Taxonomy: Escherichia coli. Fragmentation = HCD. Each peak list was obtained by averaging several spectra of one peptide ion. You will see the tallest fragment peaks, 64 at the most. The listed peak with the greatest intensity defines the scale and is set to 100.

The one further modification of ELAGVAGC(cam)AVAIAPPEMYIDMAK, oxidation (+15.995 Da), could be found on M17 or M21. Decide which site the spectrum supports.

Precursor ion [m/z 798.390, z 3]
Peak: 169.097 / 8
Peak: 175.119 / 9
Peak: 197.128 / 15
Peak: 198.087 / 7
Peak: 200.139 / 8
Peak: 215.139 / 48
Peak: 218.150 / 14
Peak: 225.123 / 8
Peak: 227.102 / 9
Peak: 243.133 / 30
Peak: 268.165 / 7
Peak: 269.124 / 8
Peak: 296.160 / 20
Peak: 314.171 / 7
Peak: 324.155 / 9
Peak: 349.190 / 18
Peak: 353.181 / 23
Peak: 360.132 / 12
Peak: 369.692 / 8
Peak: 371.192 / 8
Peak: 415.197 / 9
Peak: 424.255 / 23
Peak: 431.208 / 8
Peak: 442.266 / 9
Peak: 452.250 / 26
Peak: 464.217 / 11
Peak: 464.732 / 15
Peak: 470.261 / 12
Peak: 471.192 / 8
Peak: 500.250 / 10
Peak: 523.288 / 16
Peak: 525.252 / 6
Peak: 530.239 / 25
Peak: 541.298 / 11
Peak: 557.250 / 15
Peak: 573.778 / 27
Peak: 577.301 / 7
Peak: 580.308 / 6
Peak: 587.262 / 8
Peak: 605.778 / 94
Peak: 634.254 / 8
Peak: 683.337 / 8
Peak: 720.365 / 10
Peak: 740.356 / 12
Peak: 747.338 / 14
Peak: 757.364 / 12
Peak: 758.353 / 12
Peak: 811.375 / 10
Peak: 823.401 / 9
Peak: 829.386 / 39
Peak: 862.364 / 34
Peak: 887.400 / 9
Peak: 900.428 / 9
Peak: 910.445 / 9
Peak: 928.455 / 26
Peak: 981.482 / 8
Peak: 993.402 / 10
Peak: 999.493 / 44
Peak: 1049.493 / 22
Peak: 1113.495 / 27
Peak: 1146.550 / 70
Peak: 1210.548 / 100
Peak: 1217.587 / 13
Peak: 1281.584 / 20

M17, not M21, is consistent with y3 at 349.190, y4 at 464.217 and y5 at 577.301. M17 is the modified position, so the peptide reads ELAGVAGC(cam)AVAIAPPEM(ox)YIDMAK.

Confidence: 99%
Matched peaks: 218.15: y2, 349.19: y3, 464.22: y4, 577.30: y5, 887.40: y7, 1113.50: y9, 557.25: y9²⁺, 1210.55: y10, 605.78: y10²⁺, 1281.58: y11, 243.13: b2, 314.17: b3, 371.19: b4, 470.26: b5, 541.30: b6, 758.35: b8, 829.39: b9, 928.46: b10, 999.49: b11, 200.14: y2-H2O, 823.40: y7-CH4SO, 1049.49: y9-CH4SO, 525.25: y9-CH4SO²⁺, 1146.55: y10-CH4SO, 573.78: y10-CH4SO²⁺, 1217.59: y11-CH4SO, 225.12: b2-H2O, 296.16: b3-H2O, 353.18: b4-H2O, 452.25: b5-H2O, 523.29: b6-H2O, 580.31: b7-H2O, 811.38: b9-H2O, 910.45: b10-H2O, 981.48: b11-H2O, 215.14: a2, 442.27: a5, 169.10: AP internal, 227.10: PE internal, 324.16: PPE internal, 360.13: AGC(cam)A internal, 471.19: PPEM(ox) internal, 634.25: PPEM(ox)Y internal, 747.34: PPEM(ox)YI internal